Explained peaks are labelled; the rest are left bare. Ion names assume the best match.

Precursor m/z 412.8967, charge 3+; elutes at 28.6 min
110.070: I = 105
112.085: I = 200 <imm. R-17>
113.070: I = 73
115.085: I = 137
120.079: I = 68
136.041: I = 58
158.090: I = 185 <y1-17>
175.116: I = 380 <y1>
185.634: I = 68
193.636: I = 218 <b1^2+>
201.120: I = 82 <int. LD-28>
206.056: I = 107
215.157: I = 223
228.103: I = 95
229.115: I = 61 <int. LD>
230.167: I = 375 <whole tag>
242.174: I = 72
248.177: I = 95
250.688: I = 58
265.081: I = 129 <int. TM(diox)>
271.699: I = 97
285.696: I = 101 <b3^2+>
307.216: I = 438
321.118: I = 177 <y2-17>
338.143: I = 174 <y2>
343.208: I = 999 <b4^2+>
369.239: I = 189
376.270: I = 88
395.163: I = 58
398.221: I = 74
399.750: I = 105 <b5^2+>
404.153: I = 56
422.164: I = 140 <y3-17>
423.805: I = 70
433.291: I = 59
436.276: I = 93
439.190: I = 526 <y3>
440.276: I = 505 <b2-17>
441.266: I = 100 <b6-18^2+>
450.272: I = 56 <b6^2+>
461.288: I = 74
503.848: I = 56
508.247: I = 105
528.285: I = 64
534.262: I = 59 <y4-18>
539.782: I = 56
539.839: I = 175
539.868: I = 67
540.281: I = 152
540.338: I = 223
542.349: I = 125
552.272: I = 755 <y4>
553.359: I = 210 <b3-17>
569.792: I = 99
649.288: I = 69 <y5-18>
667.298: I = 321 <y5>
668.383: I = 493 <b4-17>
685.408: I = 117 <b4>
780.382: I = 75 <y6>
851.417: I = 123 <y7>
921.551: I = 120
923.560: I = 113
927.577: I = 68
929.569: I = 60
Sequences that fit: {"(tmt)-RALDLTM(diox)R": 0.90}
Mods: a TMT 6/10/11-plex tag on the N-terminus and dioxidation on M7
Elemental formula: C48[13C]4H94N15[15N]O16S
Bond coverage: 7 of 7
Order not fixed by the main ion series: none

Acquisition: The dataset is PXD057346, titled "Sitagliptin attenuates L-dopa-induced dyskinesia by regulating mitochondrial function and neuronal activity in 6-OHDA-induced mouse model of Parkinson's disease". Organism(s): Mus musculus. Recorded for this sample: run type: fraction series; material: striatum; mixed conditions: vehicle + L-dopa and sitagliptin + L-dopa; fraction: fraction 01. The digesting enzyme was trypsin. Fragmentation: HCD; instrument: Orbitrap Exploris 240.